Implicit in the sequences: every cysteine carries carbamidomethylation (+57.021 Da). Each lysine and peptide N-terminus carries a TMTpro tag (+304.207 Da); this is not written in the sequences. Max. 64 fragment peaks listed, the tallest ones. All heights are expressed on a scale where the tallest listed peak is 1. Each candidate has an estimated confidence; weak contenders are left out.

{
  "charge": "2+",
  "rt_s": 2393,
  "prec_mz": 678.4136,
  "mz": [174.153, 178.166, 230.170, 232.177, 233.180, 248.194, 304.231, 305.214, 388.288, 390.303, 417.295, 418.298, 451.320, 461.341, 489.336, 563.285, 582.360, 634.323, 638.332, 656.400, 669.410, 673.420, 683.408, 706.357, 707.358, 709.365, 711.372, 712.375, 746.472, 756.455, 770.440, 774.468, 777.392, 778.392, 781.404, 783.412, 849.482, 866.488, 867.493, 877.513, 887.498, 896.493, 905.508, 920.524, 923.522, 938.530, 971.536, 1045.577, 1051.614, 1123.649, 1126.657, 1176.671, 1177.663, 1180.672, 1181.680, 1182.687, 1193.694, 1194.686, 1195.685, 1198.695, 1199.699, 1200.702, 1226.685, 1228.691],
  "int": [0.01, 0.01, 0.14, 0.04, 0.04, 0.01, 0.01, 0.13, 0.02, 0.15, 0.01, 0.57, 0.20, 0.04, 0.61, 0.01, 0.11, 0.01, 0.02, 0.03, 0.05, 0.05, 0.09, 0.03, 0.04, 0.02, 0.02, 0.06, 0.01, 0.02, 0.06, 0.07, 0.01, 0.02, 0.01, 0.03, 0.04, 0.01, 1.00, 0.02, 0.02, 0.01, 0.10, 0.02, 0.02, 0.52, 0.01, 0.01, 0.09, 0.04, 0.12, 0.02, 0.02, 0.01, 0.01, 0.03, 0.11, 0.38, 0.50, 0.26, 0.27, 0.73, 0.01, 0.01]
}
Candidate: LAPSTMK - very strong, 99%
PTMs: only the fixed ones; Elemental formula: C48[13C]14H108N10[15N]4O16S; Calculated monoisotopic mass: 1354.8140 Da; Matched intensity: 54%; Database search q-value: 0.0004; Measured neutral mass: 1354.813 Da; Cleavage: one end was not made by the enzyme; Stretches of unproven order: none
Fragment annotation: 305.214 tag ion | 390.303 a1 | 418.298 b1 | 451.320 y1 | 461.341 a2 | 489.336 b2 | 582.360 y2 | 669.410 precursor-H2O 2+ | 673.420 b4 | 683.408 y3 | 746.472 a5 | 756.455 b5-H2O | 770.440 y4 | 774.468 b5 | 849.482 y5-H2O | 867.493 y5 | 877.513 a6 | 887.498 b6-H2O | 905.508 b6 | 920.524 y6-H2O | 938.530 y6

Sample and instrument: The biological material was derived from Mus musculus. Sample conditions: extract: streptavidin-enriched biotinylated proteins; fraction: fraction 9. The peptides come from proteins digested with trypsin. Which fragmentation method? HCD.